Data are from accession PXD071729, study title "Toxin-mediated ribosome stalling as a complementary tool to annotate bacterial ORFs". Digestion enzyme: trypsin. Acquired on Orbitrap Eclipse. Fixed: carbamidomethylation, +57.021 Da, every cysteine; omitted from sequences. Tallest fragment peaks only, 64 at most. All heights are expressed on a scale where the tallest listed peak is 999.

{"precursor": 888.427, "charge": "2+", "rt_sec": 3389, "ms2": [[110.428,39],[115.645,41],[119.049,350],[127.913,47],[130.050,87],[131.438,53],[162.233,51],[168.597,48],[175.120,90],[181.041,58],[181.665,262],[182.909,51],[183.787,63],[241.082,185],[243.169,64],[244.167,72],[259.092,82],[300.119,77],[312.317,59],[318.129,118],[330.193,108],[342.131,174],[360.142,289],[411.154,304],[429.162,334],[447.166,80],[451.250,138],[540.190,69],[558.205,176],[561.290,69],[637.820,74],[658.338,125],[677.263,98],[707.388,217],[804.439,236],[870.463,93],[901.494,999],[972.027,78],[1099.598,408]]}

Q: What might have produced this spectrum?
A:
1) [+42.0106]-SETSETPTPPPHQTPK: near certain, 99%

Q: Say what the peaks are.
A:
mz,ion
901.494,y8+
1099.598,y10+
429.162,b4-H2O+
360.142,b3+
804.439,y7+
707.388,y6+
241.082,b2-H2O+
558.205,b5-H2O+
342.131,b3-H2O+
451.250,y8++
658.338,internal PPPHQT
318.129,internal ETS
677.263,b6+
130.050,b1+
259.092,b2+
447.166,b4+
300.119,internal ETS-H2O
244.167,y2+